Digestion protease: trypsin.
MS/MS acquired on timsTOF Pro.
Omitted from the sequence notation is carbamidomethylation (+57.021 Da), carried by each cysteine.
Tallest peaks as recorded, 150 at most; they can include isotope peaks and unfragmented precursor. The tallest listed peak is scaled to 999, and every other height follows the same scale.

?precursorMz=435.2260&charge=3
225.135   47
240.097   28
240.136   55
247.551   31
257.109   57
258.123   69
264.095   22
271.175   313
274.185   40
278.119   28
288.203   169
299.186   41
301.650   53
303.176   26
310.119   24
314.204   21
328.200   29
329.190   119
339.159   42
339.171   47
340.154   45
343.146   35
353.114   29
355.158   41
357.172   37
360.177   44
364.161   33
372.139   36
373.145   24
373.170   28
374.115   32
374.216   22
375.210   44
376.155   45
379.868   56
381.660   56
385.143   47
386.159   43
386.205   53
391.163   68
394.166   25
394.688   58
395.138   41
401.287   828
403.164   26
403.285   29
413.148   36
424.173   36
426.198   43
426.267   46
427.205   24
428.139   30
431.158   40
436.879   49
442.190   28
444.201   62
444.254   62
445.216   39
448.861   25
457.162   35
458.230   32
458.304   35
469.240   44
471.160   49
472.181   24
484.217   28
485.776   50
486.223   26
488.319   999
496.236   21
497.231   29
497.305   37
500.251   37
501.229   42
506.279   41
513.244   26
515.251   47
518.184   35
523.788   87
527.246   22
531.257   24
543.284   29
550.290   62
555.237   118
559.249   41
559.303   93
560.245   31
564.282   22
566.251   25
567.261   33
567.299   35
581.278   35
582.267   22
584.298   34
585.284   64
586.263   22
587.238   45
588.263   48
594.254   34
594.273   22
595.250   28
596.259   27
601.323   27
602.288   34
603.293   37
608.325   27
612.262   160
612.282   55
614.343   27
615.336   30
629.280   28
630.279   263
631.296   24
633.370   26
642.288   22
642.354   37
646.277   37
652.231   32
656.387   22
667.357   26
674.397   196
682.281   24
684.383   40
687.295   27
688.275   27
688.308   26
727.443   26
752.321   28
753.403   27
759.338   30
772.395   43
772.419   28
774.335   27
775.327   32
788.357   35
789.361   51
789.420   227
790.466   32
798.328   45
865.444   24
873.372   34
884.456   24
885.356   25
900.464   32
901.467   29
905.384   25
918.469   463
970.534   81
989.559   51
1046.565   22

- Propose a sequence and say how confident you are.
  GEAKEDWSILR
Confidence: 99%

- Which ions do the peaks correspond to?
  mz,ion
240.097,b3-18
258.123,b5^2+
271.175,y2-17
288.203,y2
329.190,y5-17^2+
373.170,internal KED
386.205,b4
401.287,y3
413.148,internal EDW-18
431.158,internal EDW
488.319,y4
497.231,b5-18
515.251,b5
518.184,internal EDWS
523.788,y8^2+
550.290,y9-18^2+
559.249,internal KEDW
559.303,y9^2+
612.262,b6-18
630.279,b6
656.387,y5-18
674.397,y5
772.395,y6-17
789.420,y6
798.328,b7-18
900.464,y7-18
901.467,y7-18 M+1
918.469,y7
1046.565,y8

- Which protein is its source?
  NADH-quinone oxidoreductase (nuoG, A0A0H3C8S6), residues 581 to 591.

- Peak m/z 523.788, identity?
  The peak at m/z 523.788 is assigned to y8^2+, which represents the last 8 residues (KEDWSILR), charge 2+.

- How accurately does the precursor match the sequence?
  Compared with the calculated m/z (435.2262), the error amounts to -0.5 ppm.

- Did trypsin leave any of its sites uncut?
  The missed-cleavage count is 1, with no cut after K4.